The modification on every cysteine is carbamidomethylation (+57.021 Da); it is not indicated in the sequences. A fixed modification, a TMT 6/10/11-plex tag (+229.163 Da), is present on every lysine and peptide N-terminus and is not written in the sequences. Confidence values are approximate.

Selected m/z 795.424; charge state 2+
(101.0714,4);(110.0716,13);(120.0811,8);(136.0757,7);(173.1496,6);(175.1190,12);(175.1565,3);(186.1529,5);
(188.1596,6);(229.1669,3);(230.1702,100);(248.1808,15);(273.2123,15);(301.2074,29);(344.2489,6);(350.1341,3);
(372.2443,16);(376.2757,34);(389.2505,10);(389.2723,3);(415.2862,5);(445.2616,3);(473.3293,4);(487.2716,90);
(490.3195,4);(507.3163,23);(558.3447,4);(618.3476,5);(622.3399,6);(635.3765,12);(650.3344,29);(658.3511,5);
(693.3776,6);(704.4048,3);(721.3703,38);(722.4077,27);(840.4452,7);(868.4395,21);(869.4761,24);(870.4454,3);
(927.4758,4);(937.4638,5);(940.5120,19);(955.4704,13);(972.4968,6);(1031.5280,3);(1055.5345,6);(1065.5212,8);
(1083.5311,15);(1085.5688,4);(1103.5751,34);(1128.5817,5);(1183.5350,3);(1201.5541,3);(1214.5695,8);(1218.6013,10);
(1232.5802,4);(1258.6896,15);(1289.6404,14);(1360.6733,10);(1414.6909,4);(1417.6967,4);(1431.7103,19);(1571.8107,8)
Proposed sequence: AADYAFSQMK
P(correct): 0.99
Also possible: nothing close
Modifications: only the fixed ones
Chemical formula: C66[13C]8H114N14[15N]2O20S
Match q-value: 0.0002
Organism: Staphylococcus aureus
Precursor neutral mass: 1588.833 Da
Interpreted peaks: 376.2757 is y1; 507.3163 is y2; 635.3765 is y3; 722.4077 is y4; 869.4761 is y5; 940.5120 is y6; 1103.5751 is y7; 1218.6013 is y8; 1289.6404 is y9; 301.2074 is b1; 372.2443 is b2; 487.2716 is b3; 650.3344 is b4; 721.3703 is b5; 868.4395 is b6; 955.4704 is b7; 1083.5311 is b8; 1214.5695 is b9; 618.3476 is y3-NH3; 1085.5688 is y7-H2O; 937.4638 is b7-H2O; 1065.5212 is b8-H2O; 273.2123 is a1; 344.2489 is a2; 622.3399 is a4; 693.3776 is a5; 840.4452 is a6; 927.4758 is a7; 1055.5345 is a8; 350.1341 is int(ADY); 101.0714 is imm Q; 120.0811 is imm F; 136.0757 is imm Y; 230.1702 is tag ion

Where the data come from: Species: Staphylococcus aureus. Sample details: tmt mix: ticagrelor doses and temperatures (2D thermal proteome profiling). The proteins underwent trypsin digestion. Instrument used: Q Exactive.